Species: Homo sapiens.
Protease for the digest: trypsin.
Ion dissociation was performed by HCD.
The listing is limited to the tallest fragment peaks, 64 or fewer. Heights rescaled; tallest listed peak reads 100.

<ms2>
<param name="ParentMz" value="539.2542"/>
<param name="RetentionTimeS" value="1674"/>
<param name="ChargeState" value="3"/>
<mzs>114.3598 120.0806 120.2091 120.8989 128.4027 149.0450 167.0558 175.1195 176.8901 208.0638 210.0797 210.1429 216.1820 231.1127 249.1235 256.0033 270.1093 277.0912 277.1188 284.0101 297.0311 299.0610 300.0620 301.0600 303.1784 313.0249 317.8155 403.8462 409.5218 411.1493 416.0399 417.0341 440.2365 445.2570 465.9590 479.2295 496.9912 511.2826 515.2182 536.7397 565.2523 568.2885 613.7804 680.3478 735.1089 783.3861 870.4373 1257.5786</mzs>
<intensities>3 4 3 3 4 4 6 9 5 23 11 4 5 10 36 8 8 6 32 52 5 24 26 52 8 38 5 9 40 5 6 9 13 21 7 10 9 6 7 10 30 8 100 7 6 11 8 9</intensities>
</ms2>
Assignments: 175.1195 [y1+ +R]; 303.1784 [y2+ +Q]; 440.2365 [y3+ +H]; 783.3861 [y6+ +SQQ]; 479.2295 [y8++ +SS]; 536.7397 [y9++ +D]; 565.2523 [y10++ +G]; 613.7804 [y11++ +P]; 409.5218 [y11+++]; 277.1188 [b2+ +EF]; 249.1235 [a2+]; 270.1093 [internal PGD]; 120.0806 [F immonium]
Best candidate: EFLPGDSSSQQHQR [high]
Mods: none; Chemical formula: C67H102N22O25; Calculated monoisotopic mass: 1614.7386 Da; Explained intensity: 43%; Cleavages seen: 9 of 13; Neutral mass: 1614.741 Da; Order taken from the database: E1-F2, S9-Q11